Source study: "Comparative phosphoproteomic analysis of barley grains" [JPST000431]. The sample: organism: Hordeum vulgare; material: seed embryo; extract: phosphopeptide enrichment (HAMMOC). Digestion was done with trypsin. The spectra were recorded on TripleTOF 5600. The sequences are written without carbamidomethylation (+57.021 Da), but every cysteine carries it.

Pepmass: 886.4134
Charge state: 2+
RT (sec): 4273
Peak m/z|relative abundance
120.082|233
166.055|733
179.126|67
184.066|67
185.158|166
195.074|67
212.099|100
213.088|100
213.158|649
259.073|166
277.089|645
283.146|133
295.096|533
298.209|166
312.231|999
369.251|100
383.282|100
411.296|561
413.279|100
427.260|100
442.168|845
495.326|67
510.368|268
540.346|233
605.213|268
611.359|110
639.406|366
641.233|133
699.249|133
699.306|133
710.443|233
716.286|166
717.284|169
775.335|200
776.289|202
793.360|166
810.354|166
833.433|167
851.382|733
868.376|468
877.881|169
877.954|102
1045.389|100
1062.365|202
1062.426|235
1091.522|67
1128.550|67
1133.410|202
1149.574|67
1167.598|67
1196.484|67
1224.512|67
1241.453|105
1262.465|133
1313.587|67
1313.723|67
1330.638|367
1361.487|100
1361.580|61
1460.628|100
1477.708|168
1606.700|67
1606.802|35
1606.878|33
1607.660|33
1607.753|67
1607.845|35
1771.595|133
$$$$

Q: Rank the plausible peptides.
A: IVVVVEAGNDGNYFEM(ox), probability 0.99

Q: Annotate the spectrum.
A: 312.231 (b3+), 442.168 (y3+), 166.055 (y1+), 213.158 (b2+), 277.089 (y2-H2O+), 411.296 (b4+), 295.096 (y2+), 1330.638 (b13+), 639.406 (b6+), 510.368 (b5+), 710.443 (b7+), 120.082 (imm. F), 776.289 (y6+), 1062.365 (y9+), 1133.410 (y10+), 1477.708 (b14+), 1262.465 (y11+), 1460.628 (y13+), 1149.574 (b12-H2O+), 1167.598 (b12+), 1606.802 (b15+)

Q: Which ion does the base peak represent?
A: At m/z 312.231 the ion is b3+, which denotes the first 3 residues (IVV), charge 1+.